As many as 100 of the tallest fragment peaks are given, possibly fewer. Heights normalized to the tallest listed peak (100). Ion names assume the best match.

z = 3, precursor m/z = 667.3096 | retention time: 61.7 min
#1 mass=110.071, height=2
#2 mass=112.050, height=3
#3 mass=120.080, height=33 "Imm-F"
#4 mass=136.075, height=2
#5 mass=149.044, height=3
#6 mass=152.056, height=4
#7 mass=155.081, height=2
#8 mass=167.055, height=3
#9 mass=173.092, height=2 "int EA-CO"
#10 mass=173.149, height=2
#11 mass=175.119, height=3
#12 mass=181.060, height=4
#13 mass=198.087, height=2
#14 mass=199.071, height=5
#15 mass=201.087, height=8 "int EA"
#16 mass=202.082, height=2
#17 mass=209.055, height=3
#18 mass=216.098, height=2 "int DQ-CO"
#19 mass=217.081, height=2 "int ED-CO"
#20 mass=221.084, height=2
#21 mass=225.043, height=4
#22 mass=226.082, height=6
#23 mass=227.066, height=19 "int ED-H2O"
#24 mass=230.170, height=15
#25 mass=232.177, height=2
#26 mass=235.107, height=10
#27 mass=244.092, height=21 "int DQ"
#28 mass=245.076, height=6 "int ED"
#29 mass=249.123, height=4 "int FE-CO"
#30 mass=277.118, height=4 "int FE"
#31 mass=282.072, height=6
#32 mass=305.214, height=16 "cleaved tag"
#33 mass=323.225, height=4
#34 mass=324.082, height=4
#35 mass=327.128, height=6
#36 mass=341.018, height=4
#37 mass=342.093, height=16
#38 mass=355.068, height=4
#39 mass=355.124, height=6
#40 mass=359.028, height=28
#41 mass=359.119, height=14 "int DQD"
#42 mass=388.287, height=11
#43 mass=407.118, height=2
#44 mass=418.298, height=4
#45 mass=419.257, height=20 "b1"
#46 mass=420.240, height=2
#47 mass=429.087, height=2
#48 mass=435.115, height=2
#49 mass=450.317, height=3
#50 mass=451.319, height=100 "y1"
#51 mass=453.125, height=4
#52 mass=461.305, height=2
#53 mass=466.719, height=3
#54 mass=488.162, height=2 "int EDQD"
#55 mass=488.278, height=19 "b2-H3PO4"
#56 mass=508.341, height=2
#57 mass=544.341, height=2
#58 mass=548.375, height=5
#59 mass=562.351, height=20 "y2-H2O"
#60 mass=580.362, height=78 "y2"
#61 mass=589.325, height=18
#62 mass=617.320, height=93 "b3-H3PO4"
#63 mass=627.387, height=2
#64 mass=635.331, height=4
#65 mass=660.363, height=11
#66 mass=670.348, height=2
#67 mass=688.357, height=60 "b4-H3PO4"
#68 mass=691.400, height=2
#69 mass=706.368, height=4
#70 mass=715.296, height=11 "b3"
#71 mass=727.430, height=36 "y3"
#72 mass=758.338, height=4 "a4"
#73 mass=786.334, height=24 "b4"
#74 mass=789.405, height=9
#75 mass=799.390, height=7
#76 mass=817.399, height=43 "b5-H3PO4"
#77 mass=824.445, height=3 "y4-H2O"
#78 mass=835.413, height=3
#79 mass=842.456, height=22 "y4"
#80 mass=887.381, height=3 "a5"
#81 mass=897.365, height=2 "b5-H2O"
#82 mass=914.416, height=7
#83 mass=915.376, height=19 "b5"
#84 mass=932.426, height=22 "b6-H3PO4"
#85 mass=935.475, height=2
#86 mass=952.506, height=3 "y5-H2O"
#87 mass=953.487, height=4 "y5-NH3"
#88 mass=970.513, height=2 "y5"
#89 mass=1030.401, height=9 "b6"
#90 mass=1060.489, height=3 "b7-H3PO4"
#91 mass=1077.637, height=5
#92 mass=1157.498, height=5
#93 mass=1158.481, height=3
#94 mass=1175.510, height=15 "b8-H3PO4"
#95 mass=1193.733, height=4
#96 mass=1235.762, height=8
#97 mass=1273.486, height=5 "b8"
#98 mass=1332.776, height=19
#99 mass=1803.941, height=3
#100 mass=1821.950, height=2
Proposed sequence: (+304.21)-NS(+79.97)EAEDQDFEK(+304.21) (99%)
Modifications: a TMTpro tag on the N-terminus, phosphorylation on S2 and a TMTpro tag on K11; Molecular formula: C69[13C]14H129N16[15N]4O34P; Calculated monoisotopic mass: 1998.9069 Da; Mass error: +0.0 ppm; Backbone bonds with an ion: 9 of 10; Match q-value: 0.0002; Protein match: Elongin-A (Eloa, Q8CB77); Taxon: Mus musculus; Precursor neutral mass: 1998.907 Da

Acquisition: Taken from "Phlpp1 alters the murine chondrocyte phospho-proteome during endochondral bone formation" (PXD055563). Species sampled: Mus musculus. Recorded for this sample: material: chondrocytes; extract: phosphopeptide enriched (Fe-NTA); fraction: 03. The proteins were cleaved with trypsin. Acquisition instrument: Orbitrap Fusion Lumos.